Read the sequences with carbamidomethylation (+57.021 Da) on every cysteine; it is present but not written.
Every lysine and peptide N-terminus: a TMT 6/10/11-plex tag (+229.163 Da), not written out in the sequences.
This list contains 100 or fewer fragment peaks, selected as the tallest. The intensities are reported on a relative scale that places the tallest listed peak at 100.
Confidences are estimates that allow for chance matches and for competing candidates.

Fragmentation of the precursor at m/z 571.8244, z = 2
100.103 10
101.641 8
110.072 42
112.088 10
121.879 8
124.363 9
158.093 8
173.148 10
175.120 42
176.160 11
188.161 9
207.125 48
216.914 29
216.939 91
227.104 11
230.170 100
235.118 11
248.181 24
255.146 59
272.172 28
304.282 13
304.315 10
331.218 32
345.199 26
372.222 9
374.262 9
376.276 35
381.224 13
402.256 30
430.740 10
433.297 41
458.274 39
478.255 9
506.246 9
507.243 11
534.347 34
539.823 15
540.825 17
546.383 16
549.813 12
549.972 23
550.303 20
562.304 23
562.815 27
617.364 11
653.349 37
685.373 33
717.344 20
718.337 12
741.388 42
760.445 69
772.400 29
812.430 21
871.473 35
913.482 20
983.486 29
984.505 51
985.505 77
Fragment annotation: 112.09 is immonium R-NH3, 158.09 is y1-NH3+, 175.12 is y1+, 230.17 is intact tag, 255.15 is y2-NH3+, 272.17 is y2+, 331.22 is b1+, 374.26 is a2+, 402.26 is b2+, 458.27 is y4+, 562.82 is precursor-H2O++, 685.37 is b5+, 741.39 is y7+, 772.40 is b6+, 812.43 is y8+, 871.47 is b7+
Call: TAPGESVPR - 99%
Modifications: only the fixed ones
Chemical formula: C46[13C]4H84N13[15N]O16
Error: +4.2 ppm
Share of listed intensity explained: 35%
Protein's organism: Rattus norvegicus
Order taken from the database: P3-E5

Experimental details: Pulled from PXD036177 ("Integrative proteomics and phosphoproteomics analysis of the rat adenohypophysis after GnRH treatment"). The sample originates from Rattus norvegicus. Sample conditions: material: adenohypophysis; multiplexed conditions: negative control and GnRH (gonadorelin) treated. Enzyme used for proteolysis: trypsin. Run on Q Exactive HF, fragmented with HCD.